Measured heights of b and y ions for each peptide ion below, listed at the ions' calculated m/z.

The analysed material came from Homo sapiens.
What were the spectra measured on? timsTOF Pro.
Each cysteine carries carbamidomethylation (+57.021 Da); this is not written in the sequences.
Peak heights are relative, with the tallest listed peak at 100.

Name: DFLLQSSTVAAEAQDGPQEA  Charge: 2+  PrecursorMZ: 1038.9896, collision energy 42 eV
376.187 = 40 b3; 444.209 = 47 y4; 616.257 = 50 y6; 617.329 = 35 b5; 704.361 = 58 b6;
744.316 = 71 y7; 815.353 = 22 y8; 892.441 = 47 b8; 944.396 = 100 y9; 1015.433 = 63 y10;
1062.547 = 70 b10; 1086.470 = 7 y11; 1133.584 = 46 b11; 1461.722 = 59 b14

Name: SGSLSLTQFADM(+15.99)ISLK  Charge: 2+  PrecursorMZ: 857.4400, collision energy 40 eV
232.093 = 52 b3; 347.229 = 41 y3; 432.209 = 40 b5; 545.293 = 60 b6; 607.348 = 74 y5;
646.341 = 63 b7; 722.375 = 64 y6; 774.399 = 96 b8; 793.412 = 100 y7; 921.468 = 74 b9;
940.481 = 21 y8; 1068.539 = 45 y9; 1107.532 = 54 b11; 1169.587 = 33 y10; 1254.567 = 45 b12;
1369.703 = 69 y12

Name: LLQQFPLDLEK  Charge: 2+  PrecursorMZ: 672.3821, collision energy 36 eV
227.175 = 74 b2; 355.234 = 31 b3; 389.239 = 59 y3; 504.266 = 61 y4; 630.361 = 43 b5;
714.403 = 95 y6; 861.472 = 100 y7; 989.530 = 70 y8; 1117.589 = 17 y9

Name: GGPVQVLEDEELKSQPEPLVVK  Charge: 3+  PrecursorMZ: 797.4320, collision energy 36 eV
311.171 = 80 b4; 439.230 = 33 b5; 538.298 = 45 b6; 555.386 = 53 y5; 562.837 = 53 y10(2+);
651.382 = 43 b7; 683.901 = 71 y12(2+); 697.862 = 38 b13(2+); 781.482 = 68 y7; 805.935 = 36 y14(2+);
853.933 = 35 b16(2+); 870.457 = 52 y15(2+); 895.452 = 10 b9; 909.540 = 28 y8; 918.455 = 43 b17(2+);
926.999 = 33 y16(2+); 976.533 = 100 y17(2+); 996.572 = 9 y9; 1023.523 = 38 b19(2+); 1040.562 = 79 y18(2+);
1073.057 = 44 b20(2+); 1090.096 = 57 y19(2+); 1122.592 = 47 b21(2+); 1124.667 = 27 y10; 1138.623 = 21 y20(2+);
1153.537 = 29 b11; 1266.621 = 40 b12; 1481.748 = 27 b14